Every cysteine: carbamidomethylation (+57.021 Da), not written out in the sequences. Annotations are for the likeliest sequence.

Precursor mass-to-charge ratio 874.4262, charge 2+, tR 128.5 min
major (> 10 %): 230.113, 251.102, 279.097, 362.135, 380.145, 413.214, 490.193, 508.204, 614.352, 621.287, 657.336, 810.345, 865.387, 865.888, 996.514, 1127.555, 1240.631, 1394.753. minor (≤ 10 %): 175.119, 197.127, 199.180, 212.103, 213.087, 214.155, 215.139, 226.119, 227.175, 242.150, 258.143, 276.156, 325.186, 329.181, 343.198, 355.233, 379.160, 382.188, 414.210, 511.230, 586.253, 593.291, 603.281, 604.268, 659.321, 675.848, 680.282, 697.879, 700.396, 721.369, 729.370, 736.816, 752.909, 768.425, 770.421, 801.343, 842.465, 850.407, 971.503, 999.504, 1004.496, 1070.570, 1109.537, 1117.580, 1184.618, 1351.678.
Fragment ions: TQ-H2O internal (212.10) | QL-CO internal (214.16) | TQ internal (230.11) | QL internal (242.15) | a2 (251.10) | y2-H2O (258.14) | y2 (276.16) | b2 (279.10) | TQL-H2O internal (325.19) | TQL internal (343.20) | b3-H2O (362.14) | b3 (380.15) | PFH internal (382.19) | y3 (413.21) | b4-H2O (490.19) | b4 (508.20) | PFHE internal (511.23) | a5 (593.29) | b5-H2O (603.28) | b5 (621.29) | y5 (657.34) | y11-H2O++ (675.85) | PEIPFH internal (721.37) | y6 (770.42) | y8 (996.51) | y9-H2O (1109.54) | y9 (1127.56) | y10 (1240.63) | y11-NH3 (1351.68)
Peptide candidates:
  DYTQLMPEIPFHEK | 0.90
PTMs: none; Elemental formula: C80H118N18O24S; Calculated monoisotopic mass: 1746.8287 Da; Matched intensity: 65%; Cleavages seen: 9 of 13; Precursor neutral mass: 1746.838 Da; Order taken from the database: D1-Y2, P7-E8, P10-F11, E13-K14

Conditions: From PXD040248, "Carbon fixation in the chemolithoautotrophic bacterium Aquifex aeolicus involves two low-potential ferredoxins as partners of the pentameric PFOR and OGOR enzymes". The sample under study is from Aquifex aeolicus. Sample details: strain: VF5; material: cells; medium: SME mineral medium with thiosulfate under H2/CO2; time: late exponential phase; extract: total protein extract (5% SDS), S-Trap digestion. Protein cleavage by trypsin. Peptides were fragmented with HCD and the spectra were recorded on Q Exactive.